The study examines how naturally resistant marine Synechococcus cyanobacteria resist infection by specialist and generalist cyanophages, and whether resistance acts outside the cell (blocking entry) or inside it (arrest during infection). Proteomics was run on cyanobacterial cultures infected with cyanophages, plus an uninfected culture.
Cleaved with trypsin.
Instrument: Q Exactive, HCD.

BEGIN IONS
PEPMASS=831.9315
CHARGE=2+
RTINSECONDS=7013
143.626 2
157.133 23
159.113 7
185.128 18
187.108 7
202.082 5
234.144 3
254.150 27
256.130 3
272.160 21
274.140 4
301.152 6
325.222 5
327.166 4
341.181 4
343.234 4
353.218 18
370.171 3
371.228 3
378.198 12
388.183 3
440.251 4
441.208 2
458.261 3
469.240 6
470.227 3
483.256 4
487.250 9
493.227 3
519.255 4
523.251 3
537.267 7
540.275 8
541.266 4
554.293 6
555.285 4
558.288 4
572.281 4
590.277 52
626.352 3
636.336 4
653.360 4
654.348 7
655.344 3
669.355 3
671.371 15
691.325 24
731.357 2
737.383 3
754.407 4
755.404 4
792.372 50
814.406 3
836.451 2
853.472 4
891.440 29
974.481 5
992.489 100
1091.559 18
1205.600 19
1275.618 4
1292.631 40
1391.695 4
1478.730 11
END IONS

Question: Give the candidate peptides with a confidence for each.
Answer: AISVSNVTVTTPDGSSK
Match confidence: high, 99%

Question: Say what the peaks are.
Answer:
a2	157.133
SV-CO internal	159.113
b2	185.128
SV internal	187.108
SN internal	202.082
y2	234.144
b3-H2O	254.150
SVS-H2O internal	256.130
b3	272.160
SVS internal	274.140
VSN internal	301.152
a4	343.234
b4-H2O	353.218
b4	371.228
y4	378.198
SVSN internal	388.183
b5-H2O	440.251
b5	458.261
y5	493.227
b6-H2O	554.293
y6	590.277
b7-H2O	653.360
b7-NH3	654.348
b7	671.371
y7	691.325
y15-NH3 2+	731.357
b8-H2O	754.407
y8	792.372
b9-H2O	853.472
y9	891.440
y10-H2O	974.481
y10	992.489
y11	1091.559
y12	1205.600
y13	1292.631
y14	1391.695
y15	1478.730

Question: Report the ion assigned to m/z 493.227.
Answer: You are looking at y5 at m/z 493.227, which corresponds to the last 5 residues (DGSSK), charge 1+.

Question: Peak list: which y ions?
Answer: y2, y4, y5, y6, y7, y8, y9, y10, y11, y12, y13, y14 and y15.

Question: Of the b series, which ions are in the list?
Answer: b2, b3, b4, b5 and b7.

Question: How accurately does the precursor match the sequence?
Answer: Compared with the calculated m/z (831.9309), the error amounts to +0.8 ppm.